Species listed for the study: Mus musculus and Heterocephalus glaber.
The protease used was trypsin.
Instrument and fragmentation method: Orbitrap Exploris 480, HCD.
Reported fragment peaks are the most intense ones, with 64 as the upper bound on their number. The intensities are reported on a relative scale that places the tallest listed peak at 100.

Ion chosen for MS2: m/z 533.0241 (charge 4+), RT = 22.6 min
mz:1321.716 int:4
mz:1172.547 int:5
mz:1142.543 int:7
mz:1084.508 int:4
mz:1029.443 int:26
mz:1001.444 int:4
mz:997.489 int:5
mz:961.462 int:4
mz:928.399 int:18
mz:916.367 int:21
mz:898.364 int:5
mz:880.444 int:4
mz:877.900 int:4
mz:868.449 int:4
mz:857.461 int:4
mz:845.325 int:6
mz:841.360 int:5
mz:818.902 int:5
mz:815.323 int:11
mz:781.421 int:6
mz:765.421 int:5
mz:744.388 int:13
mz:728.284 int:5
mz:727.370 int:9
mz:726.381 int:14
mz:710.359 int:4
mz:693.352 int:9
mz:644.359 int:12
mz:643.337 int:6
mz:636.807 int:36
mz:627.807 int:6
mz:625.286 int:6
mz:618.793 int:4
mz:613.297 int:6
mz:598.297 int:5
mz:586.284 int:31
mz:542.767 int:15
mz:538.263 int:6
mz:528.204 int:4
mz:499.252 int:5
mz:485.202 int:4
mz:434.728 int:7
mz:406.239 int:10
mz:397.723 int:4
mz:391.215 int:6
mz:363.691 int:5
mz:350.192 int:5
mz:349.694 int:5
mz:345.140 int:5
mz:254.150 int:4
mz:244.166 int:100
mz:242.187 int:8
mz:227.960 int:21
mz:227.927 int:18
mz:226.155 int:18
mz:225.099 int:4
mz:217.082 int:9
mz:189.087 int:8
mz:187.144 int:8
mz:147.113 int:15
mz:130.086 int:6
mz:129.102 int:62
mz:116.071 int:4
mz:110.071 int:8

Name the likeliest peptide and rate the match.
1. LKSEQGTLTSSESHSEAIPK (0.99)

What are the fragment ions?
147.113 → y1
244.166 → y2
644.359 → y6
781.421 → y7
391.215 → y7++
868.449 → y8
434.728 → y8++
997.489 → y9
499.252 → y9++
1084.508 → y10
542.767 → y10++
586.284 → y11++
636.807 → y12++
693.352 → y13++
242.187 → b2
643.337 → b6
744.388 → b7
857.461 → b8
129.102 → y1-H2O
130.086 → y1-NH3
226.155 → y2-H2O
627.807 → y12-H2O++
726.381 → b7-H2O
727.370 → b7-NH3
363.691 → b7-H2O++
877.900 → b17-H2O++
710.359 → parent+++
189.087 → int TS
217.082 → int SE
225.099 → int SH
345.140 → int SEQ
110.071 → imm(H)

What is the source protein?
Disks large-associated protein 4 (Dlgap4, B1AZP2, Mus musculus), residues 642 to 661.

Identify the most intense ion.
At m/z 244.166: y2, corresponding to the last 2 residues (PK), charge 1+.